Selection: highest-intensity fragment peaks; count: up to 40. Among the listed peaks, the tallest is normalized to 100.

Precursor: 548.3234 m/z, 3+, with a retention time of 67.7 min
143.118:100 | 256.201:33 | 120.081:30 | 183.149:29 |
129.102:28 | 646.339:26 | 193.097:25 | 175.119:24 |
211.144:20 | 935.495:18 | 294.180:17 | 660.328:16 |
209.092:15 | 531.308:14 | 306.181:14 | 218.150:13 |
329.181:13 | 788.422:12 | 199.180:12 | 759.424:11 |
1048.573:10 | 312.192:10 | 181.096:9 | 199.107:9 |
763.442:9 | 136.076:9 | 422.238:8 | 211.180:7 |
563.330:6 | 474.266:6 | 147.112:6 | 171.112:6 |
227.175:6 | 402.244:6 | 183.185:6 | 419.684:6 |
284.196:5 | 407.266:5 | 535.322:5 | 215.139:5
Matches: {"(+57.02)-ILTPIIFKEENLR": "high, 85%"}
Mods: carbamidomethylation on the N-terminus; Formula: C76H127N19O21; Backbone bonds with an ion: 8 of 12; Species: Homo sapiens; Observed mass: 1641.948 Da; Residues the ladder does not order: T3-I5, N11-L12
Peak annotations: a1 143.118 | a2 256.201 | Imm-F 120.081 | int. PI-CO 183.149 | y1 175.119 | int. PI 211.144 | y7 935.495 | int. LTP-H2O 294.180 | y5 660.328 | y6 788.422 | int. II-CO 199.180 | y8 1048.573 | int. LTP 312.192 | int. TP-H2O 181.096 | int. TP 199.107 | b1 171.112 | int. II 227.175 | y3 402.244 | b2 284.196 | int. LT 215.139

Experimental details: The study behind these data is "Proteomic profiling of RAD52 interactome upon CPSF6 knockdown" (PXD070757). In terms of species, the sample is from Homo sapiens. Experimental condition: strain: HEK293T; material: cells; genotype: control shRNA; treatment: RAD52-FLAG bait; extract: anti-FLAG immunoprecipitation. Enzymatic digestion was performed using trypsin. Mass spectrometer Q Exactive, fragmentation HCD.